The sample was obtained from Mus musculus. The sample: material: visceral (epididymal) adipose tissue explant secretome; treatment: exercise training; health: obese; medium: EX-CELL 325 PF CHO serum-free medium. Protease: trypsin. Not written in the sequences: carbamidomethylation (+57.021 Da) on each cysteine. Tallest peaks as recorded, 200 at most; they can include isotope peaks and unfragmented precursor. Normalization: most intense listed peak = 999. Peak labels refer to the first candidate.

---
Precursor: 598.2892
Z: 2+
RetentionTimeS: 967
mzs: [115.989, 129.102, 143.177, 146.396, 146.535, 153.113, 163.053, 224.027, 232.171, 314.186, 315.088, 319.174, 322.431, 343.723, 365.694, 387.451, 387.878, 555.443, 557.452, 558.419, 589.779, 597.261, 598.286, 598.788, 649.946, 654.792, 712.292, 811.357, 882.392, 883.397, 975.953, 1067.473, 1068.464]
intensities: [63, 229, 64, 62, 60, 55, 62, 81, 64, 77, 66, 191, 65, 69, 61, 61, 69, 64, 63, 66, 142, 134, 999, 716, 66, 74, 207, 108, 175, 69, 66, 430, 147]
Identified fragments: y3 at 319.174; y6 at 712.292; y7 at 811.357; y8 at 882.392; y10 at 1067.473; b3 at 314.186; parent-NH3^2 at 589.779; parent^2 at 598.286; parent^2 iso1 at 598.788; y8 iso1 at 883.397
Possible identities:
1. KGQAVDYDGSR 0.99
Modified residues: none | Molecular formula: C49H78N16O19 | Theoretical neutral mass: 1194.5629 Da | Precursor mass error: +0.8 ppm | Bonds covered: 5 of 10 | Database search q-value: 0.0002 | Source protein: Protein disulfide-isomerase A4 (Pdia4, P08003) | Residues: 138-148